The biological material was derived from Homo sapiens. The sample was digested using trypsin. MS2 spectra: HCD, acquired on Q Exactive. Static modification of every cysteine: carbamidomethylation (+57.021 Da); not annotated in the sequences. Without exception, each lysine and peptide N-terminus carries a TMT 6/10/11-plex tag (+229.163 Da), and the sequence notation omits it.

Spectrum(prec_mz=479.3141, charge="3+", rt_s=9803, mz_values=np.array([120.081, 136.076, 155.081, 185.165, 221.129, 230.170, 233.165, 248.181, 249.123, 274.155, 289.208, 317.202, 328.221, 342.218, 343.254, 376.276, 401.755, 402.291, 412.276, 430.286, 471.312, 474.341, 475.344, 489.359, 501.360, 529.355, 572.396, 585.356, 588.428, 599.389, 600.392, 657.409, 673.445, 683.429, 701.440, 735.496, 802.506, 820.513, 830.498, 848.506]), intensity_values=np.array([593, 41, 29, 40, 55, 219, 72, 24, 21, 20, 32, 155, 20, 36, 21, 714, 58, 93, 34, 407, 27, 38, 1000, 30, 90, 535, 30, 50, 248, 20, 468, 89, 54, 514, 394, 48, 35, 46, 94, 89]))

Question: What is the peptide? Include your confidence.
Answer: SLVATFIVK
Confidence: 99%

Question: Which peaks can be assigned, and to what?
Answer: 120.08 -> immonium F, 221.13 -> int(TF-CO), 230.17 -> intact tag, 249.12 -> int(TF), 289.21 -> a1, 317.20 -> b1, 376.28 -> y1, 402.29 -> a2, 412.28 -> b2-H2O, 430.29 -> b2, 475.34 -> y2, 501.36 -> a3, 529.36 -> b3, 572.40 -> a4, 588.43 -> y3, 600.39 -> b4, 673.45 -> a5, 683.43 -> b5-H2O, 701.44 -> b5, 735.50 -> y4, 820.51 -> a6, 830.50 -> b6-H2O, 848.51 -> b6

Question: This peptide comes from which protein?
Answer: Sister chromatid cohesion protein PDS5 homolog B (PDS5B, Q9NTI5), residues 787 to 795.

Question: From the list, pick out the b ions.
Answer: b1, b2, b3, b4, b5 and b6.

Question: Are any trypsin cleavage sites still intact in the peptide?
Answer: No missed cleavages.

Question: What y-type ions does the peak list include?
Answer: y1, y2, y3 and y4.